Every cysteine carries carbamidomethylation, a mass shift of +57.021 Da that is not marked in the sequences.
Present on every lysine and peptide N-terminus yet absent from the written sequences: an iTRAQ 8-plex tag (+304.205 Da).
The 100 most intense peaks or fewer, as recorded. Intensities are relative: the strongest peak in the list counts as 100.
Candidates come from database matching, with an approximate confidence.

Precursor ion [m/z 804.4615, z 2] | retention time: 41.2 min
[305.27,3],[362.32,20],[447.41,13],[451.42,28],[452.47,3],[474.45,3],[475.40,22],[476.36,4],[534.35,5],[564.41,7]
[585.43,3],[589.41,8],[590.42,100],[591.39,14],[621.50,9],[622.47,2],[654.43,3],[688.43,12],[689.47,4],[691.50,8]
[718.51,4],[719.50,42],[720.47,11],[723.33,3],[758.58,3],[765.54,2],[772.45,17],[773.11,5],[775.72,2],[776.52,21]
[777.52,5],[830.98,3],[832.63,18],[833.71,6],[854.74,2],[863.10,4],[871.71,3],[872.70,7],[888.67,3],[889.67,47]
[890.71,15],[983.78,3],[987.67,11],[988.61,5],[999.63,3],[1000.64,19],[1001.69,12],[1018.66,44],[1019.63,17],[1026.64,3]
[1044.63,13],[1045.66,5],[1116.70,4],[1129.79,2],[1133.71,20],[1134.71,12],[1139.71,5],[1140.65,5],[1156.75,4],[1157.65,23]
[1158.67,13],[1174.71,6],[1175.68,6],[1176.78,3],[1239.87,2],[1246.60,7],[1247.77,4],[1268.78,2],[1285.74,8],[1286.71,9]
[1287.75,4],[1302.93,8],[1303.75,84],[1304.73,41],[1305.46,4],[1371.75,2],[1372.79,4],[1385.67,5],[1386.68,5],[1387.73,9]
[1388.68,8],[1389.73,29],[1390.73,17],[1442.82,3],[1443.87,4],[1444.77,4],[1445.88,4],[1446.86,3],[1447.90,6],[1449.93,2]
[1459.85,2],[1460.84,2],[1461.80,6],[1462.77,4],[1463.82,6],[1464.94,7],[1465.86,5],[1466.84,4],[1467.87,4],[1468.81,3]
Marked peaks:
b1	362.32
a2	447.41
y1	451.42
y1 M+1	452.47
b2	475.40
b2 M+1	476.36
y2	564.41
b3	590.42
b3 M+1	591.39
y3	621.50
y3 M+1	622.47
a4	691.50
y4-NH3	718.51
b4	719.50
b4 M+1	720.47
b5-H2O	758.58
b5	776.52
b5 M+1	777.52
y5	832.63
y5 M+1	833.71
y6-NH3	872.70
y6	889.67
y6 M+1	890.71
b7	987.67
b7 M+1	988.61
y7-H2O	1000.64
y7	1018.66
y7 M+1	1019.63
b8-H2O	1026.64
b8	1044.63
b8 M+1	1045.66
y8-NH3	1116.70
y8	1133.71
y8 M+1	1134.71
b9-H2O	1139.71
b9	1157.65
b9 M+1	1158.67
Best hit: GIDEGPNGLK
Estimated probability: 99%
Elemental formula: C56[13C]14H118N18[15N]2O22 | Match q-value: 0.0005 | Source protein: Glycerol-3-phosphate dehydrogenase [NAD(+)], cytoplasmic (Gpd1, O35077) | Position in protein: 121-130 | Residues the ladder does not order: P6-N7

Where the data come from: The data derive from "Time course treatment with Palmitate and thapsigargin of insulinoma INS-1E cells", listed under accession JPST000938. The biological source of the sample is Rattus rattus. Experimental condition: material: INS-1E insulinoma cells; strain: INS-1E. The protease used was trypsin. Instrument used: LTQ Orbitrap Velos. Fragmentation used: CID. Fragment m/z values are accurate only to about 0.5.